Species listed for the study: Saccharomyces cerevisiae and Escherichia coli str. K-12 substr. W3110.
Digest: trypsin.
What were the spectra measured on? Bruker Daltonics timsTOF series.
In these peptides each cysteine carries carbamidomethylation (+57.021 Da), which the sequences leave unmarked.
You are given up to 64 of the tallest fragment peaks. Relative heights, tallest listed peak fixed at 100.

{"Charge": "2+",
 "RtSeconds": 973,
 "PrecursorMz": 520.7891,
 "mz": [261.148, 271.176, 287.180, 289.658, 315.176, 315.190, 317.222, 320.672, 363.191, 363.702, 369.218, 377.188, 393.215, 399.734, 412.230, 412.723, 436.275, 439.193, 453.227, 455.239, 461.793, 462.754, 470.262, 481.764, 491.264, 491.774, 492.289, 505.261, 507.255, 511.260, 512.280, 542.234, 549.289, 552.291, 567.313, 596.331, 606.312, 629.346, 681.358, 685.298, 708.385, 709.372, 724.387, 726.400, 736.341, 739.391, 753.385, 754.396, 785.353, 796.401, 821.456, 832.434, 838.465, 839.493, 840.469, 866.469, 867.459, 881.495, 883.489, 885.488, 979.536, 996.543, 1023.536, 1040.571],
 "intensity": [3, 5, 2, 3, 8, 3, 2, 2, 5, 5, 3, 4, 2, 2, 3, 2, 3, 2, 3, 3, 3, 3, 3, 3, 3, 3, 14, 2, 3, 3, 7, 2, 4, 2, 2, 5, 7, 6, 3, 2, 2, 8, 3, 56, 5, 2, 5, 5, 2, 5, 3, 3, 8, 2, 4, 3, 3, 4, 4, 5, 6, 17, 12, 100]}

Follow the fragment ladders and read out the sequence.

The precursor at m/z 520.7891, charge 2+, has a neutral mass of 1039.564 Da.

The y series is read from the C-terminus and starts from water plus a proton (19.018):
y? 492.289: +473.271 = a gap, not read here
y? 629.346: +137.057 = H
y? 726.400: +97.054 = P
From the final y ion to the full peptide (MH+): 314.17 = a gap (could be K + W, in either order)

b series, read from the N-terminus, starting from a proton (1.007):
b? 315.176: +314.169 = a gap (could be K + W, in either order)
b? 412.230: +97.054 = P
b? 549.289: +137.059 = H
b? 606.312: +57.023 = G
b? 753.385: +147.073 = F
b? 866.469: +113.084 = L/I
The gap from the last b ion to the whole peptide (MH+, less water) is 156.09, which corresponds to R

From these steps alone: {314.169}PHGFLR. Leu and Ile weigh the same, so both are written L.

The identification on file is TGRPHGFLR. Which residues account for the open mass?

- TGR: calculated 314.170, observed 314.169
The peptide's calculated mass is 1039.568 Da.

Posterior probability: 0.99
Annotated peaks: y2-NH3 = 271.176, a3 = 287.180, b3 = 315.176, y6++ = 363.702, b7++ = 377.188, b4 = 412.230, internal HGFL = 455.239, y8++ = 470.262, y4 = 492.289, prec-NH3++ = 512.280, b5 = 549.289, internal PHGFL = 552.291, b6 = 606.312, y5 = 629.346, y6-NH3 = 709.372, y6 = 726.400, b7-NH3 = 736.341, b7 = 753.385, a8 = 838.465, b8 = 866.469, prec = 1040.571